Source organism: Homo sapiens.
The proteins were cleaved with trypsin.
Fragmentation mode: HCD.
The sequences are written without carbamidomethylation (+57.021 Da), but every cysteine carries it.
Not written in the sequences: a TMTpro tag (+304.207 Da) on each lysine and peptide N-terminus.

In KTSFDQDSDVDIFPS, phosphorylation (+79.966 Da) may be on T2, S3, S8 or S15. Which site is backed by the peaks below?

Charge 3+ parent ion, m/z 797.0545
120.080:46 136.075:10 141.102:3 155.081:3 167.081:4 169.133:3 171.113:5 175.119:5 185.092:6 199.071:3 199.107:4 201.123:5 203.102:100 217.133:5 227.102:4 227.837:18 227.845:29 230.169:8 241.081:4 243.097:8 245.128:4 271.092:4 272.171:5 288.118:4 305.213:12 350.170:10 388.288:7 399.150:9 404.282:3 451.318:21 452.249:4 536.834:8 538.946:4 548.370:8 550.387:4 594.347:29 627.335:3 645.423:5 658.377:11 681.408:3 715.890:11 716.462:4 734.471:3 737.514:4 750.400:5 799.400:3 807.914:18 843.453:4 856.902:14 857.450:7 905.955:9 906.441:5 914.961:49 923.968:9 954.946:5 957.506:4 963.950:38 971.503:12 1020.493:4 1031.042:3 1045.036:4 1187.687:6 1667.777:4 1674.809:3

b5^2 at 594.347, b6^2 at 658.377 and b7^2 at 715.890 will fit S8 but will not fit S3. A modification at S8 accounts for b5^2 at 594.347, b6^2 at 658.377 and b7^2 at 715.890, whereas one at T2 does not. S8 accounts for y2 at 203.102, b9^2 at 856.902 and b11^2 at 963.950, which S15 cannot do. The site is S8, and the peptide is written KTSFDQDS(ph)DVDIFPS.

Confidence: high
Assigned peaks: 203.102 = y2, 914.961 = b11-H3PO4^2, 120.080 = F immonium, 963.950 = b11^2, 594.347 = b5^2, 807.914 = b9-H3PO4^2, 856.902 = b9^2, 305.213 = whole tag, 971.503 = b12-H3PO4^2, 658.377 = b6^2, 715.890 = b7^2, 350.170 = y3, 536.834 = b4^2, 857.450 = b10-H3PO4^2, 1187.687 = b5, 185.092 = y2-H2O, 954.946 = b11-H2O^2, 217.133 = int FP-CO, 750.400 = b8-H3PO4^2, 906.441 = b10^2, 245.128 = int FP, 737.514 = b1, 1020.493 = b12^2, 1045.036 = b13-H3PO4^2